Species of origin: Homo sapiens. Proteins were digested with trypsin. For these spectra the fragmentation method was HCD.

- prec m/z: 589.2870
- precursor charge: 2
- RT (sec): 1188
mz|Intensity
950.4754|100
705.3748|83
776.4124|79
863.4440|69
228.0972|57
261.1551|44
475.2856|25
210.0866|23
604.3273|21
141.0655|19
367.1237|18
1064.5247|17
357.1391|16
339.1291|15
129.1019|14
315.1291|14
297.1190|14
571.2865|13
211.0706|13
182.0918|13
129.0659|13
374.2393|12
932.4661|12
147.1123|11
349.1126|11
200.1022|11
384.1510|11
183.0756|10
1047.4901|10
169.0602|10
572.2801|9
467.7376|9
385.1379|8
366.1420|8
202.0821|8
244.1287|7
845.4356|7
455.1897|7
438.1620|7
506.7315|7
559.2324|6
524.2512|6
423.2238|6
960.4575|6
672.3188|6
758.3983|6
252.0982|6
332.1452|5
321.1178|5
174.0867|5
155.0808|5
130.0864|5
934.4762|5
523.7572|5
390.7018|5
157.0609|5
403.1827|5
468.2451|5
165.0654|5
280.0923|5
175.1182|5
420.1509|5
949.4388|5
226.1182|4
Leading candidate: (ac)-ANSSATETINK
Match confidence: 99%
Other contenders: -
Formula: C47H80N14O21
Precursor error: -2.4 ppm
Share of listed intensity explained: 74%
Cleavages seen: 10 of 10
Measured neutral mass: 1176.559 Da
Residues the ladder does not order: none
Interpreted peaks: 129.1019 y1-18; 130.0864 y1-17; 147.1123 y1; 174.0867 internal NS-28; 200.1022 a2; 202.0821 internal NS; 210.0866 b2-18; 211.0706 b2-17; 228.0972 b2; 244.1287 y2-17; 261.1551 y2; 297.1190 b3-18; 315.1291 b3; 332.1452 internal TET; 374.2393 y3; 384.1510 b4-18; 385.1379 b4-17; 403.1827 internal ATET; 423.2238 y8-18(2+); 455.1897 b5-18; 475.2856 y4; 523.7572 y10-18(2+); 524.2512 y10-17(2+); 604.3273 y5; 705.3748 y6; 758.3983 y7-18; 776.4124 y7; 845.4356 y8-18; 863.4440 y8; 932.4661 y9-18; 950.4754 y9; 1047.4901 y10-17; 1064.5247 y10